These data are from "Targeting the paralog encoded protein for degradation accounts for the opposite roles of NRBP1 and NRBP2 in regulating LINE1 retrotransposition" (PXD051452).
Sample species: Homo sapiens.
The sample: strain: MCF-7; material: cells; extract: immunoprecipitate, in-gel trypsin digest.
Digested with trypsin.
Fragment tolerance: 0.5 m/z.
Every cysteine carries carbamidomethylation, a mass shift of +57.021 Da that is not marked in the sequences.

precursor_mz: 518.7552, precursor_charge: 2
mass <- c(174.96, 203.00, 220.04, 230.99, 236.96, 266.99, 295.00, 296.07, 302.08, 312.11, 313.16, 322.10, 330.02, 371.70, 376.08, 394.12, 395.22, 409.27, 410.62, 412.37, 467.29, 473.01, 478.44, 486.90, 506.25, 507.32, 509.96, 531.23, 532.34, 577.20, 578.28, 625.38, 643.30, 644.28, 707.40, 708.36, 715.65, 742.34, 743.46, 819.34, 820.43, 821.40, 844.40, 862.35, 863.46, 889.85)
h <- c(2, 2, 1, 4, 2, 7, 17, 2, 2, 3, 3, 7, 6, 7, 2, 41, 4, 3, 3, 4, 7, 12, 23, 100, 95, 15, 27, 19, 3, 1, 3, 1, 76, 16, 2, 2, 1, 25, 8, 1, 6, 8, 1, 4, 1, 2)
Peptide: M[Oxidation]FVHPSFR
How sure: 99%
Also possible: none in contention
Chemical formula: C48H69N13O11S; Theoretical neutral mass: 1035.4960 Da; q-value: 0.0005; From protein: Protein TANC2 (TANC2, Q9HCD6); Residues: 761-768; Species: Homo sapiens
Peak assignments:
y(2)	322.10
y(3)	409.27
y(4)	506.25
y(5)	643.30
y(6)	742.34
y(6)^2+	371.70
b(2)	295.00
b(3)	394.12
b(4)	531.23
b(7)	862.35
b(3)-18	376.08
a(2)	266.99
precursor-18^2+	509.96
b(3) iso1	395.22
y(4) iso1	507.32
b(4) iso1	532.34
y(5) iso1	644.28
y(6) iso1	743.46
b(7) iso1	863.46